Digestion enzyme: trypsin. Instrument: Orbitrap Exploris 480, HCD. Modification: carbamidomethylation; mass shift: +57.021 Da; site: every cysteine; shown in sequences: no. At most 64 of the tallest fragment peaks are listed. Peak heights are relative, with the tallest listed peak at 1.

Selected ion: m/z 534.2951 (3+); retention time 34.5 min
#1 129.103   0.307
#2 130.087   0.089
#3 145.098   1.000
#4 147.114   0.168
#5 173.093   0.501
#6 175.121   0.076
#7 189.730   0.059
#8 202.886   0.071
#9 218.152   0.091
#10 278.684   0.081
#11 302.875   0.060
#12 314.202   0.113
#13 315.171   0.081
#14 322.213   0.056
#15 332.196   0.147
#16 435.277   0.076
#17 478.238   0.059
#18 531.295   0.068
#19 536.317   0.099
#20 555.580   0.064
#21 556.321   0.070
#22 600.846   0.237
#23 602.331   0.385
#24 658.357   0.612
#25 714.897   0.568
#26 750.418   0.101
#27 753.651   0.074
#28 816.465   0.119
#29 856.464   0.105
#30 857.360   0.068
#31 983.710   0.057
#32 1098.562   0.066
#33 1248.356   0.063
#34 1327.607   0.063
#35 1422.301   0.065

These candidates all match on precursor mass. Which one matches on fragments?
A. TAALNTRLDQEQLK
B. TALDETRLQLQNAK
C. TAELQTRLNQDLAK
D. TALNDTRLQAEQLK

B, peptide TALDETRLQLQNAK.

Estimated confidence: near certain, 99%
Interpreted peaks: {"147.114": "y1 +K", "218.152": "y2 +A", "332.196": "y3 +N", "536.317": "y9++", "600.846": "y10++ +E", "658.357": "y11++ +D", "714.897": "y12++ +L", "750.418": "y13++ +A", "173.093": "b2 +TA", "129.103": "y1-H2O", "130.087": "y1-NH3", "315.171": "y3-NH3", "145.098": "a2"}